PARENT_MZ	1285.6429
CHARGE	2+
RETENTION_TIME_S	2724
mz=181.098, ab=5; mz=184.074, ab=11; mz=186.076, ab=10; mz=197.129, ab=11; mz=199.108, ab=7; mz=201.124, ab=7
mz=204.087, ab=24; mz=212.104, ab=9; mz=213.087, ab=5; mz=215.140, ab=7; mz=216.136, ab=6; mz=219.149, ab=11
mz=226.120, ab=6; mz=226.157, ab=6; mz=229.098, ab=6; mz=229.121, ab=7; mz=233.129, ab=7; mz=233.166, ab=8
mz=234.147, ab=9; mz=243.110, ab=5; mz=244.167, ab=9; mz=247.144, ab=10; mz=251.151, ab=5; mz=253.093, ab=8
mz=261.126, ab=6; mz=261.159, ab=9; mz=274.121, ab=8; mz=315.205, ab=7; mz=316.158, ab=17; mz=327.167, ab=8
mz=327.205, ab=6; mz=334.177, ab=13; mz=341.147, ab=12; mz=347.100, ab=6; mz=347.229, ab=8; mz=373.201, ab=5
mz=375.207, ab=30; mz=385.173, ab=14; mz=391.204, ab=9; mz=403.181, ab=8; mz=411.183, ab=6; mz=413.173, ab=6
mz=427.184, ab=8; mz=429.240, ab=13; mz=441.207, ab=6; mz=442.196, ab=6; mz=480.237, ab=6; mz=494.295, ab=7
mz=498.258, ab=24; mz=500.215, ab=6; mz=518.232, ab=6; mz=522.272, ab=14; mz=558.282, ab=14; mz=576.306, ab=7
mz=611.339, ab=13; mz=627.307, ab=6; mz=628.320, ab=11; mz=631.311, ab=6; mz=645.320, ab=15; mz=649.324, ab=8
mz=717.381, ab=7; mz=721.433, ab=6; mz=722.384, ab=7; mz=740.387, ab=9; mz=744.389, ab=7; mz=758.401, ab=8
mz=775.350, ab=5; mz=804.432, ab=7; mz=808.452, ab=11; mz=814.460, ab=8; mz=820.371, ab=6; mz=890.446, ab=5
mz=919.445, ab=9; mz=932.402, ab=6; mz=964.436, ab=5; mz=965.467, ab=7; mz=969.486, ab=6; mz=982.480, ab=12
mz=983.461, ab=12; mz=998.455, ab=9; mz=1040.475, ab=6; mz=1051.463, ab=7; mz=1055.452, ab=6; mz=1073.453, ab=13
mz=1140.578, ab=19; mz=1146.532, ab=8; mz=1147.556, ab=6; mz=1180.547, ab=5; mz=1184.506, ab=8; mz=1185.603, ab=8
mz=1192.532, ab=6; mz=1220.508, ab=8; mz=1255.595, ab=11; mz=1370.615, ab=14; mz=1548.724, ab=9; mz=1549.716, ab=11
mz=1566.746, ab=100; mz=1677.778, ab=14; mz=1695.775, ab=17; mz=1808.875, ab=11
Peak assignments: 234.15: y2, 347.23: y3, 494.30: y4, 721.43: y6, 808.45: y7, 1140.58: y10, 1255.60: y11, 1370.62: y12, 1566.75: y14, 1695.78: y15, 1808.88: y16, 247.14: b2, 334.18: b3, 649.32: b6, 216.14: y2-H2O, 965.47: y8-NH3, 1548.72: y14-H2O, 1549.72: y14-NH3, 775.35: y14-NH3++, 1677.78: y15-H2O, 631.31: b6-H2O, 744.39: b7-H2O, 219.15: a2, 403.18: internal SISD, 427.18: internal PVDD
Peptide matches:
1. FVSISDLLEPVDDGTC[Propionamide]SNLFISK | 75%
Neutral mass: 2569.271 Da

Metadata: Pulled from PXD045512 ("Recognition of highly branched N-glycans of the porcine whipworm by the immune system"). The biological source of the sample is Trichuris suis. The peptides come from proteins digested with trypsin. Tandem mass spectra were obtained on Q Exactive.